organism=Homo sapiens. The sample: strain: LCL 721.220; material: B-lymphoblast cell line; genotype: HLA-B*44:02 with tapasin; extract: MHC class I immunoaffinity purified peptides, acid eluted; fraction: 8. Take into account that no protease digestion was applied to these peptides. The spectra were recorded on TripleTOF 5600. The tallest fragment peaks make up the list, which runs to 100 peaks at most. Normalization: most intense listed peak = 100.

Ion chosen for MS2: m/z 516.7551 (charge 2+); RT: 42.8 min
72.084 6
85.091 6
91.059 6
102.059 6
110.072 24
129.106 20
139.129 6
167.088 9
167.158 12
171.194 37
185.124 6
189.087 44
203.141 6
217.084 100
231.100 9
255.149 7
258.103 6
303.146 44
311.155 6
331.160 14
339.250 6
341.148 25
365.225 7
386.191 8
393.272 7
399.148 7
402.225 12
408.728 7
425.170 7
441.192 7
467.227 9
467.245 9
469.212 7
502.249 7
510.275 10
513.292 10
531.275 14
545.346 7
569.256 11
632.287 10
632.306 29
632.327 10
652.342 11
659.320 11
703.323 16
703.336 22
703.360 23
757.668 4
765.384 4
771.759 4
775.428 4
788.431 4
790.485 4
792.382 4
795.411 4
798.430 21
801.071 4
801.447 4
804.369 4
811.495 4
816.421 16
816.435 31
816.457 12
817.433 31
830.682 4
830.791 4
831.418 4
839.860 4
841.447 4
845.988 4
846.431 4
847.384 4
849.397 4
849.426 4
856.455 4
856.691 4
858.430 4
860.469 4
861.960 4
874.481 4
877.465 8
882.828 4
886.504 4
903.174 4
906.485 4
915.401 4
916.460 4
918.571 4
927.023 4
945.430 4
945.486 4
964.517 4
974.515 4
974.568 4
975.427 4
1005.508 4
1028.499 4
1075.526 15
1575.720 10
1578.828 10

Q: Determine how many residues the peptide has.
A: The peptide has 9 residues.

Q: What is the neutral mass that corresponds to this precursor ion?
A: (m/z − 1.00728) × 2 = 1031.496 Da.

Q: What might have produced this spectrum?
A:
* SELATEVHF	99%

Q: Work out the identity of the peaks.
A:
b2: 217.084
y2: 303.146
a2: 189.087
y5: 632.306
H immonium: 110.072
y6: 703.336
y7-H2O: 798.430
y7: 816.421
TEVH internal: 467.227
b5: 502.249
y8: 945.486
b8-H2O: 849.397

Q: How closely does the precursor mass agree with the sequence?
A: Referenced to the computed m/z of 516.7535, the error is +3.2 ppm.

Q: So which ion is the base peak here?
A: That's b2 at m/z 217.084, in other words the first 2 residues (SE), charge 1+.

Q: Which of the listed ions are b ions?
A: b2 and b5.